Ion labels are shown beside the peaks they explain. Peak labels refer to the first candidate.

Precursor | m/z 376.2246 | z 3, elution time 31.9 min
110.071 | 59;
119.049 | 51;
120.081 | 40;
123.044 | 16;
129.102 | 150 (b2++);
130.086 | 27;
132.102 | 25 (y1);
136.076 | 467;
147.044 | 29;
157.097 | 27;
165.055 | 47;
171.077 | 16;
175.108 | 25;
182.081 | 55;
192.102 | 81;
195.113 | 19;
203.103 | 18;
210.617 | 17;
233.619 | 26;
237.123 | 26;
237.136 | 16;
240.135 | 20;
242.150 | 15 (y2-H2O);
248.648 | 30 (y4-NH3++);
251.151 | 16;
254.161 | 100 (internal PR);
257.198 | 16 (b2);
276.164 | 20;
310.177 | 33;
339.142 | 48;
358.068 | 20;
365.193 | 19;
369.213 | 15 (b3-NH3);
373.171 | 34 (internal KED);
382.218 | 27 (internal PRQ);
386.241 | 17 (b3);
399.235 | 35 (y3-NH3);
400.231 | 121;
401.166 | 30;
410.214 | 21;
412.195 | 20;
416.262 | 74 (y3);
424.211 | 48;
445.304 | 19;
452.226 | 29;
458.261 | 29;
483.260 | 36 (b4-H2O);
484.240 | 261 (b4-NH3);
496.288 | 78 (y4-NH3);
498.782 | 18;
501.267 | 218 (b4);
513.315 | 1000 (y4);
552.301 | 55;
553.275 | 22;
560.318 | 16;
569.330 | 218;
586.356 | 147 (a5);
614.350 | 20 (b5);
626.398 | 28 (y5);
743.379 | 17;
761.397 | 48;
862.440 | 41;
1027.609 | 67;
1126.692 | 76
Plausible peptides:
#1 KKEDIPRQL (high, 99%)
Modifications: none
Formula: C49H87N15O15
Calculated mass: 1125.6506 Da
Precursor mass error: +1.2 ppm
Bonds covered: 6 of 8
From protein: Translocating chain-associated membrane protein 1 (TRAM1, Q15629)
Residues: 189-197
Neutral mass: 1125.652 Da
Residues the ladder does not order: R7-Q8

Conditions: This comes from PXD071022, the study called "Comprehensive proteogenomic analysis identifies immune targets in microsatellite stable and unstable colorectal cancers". The biological source of the sample is Homo sapiens. Sample conditions: material: primary tumor tissue (colon); clinical group: colorectal adenocarcinoma; extract: HLA class I peptides (W6/32 immunoprecipitation). The workflow contained no protease digestion step. Acquisition instrument: Orbitrap Ascend.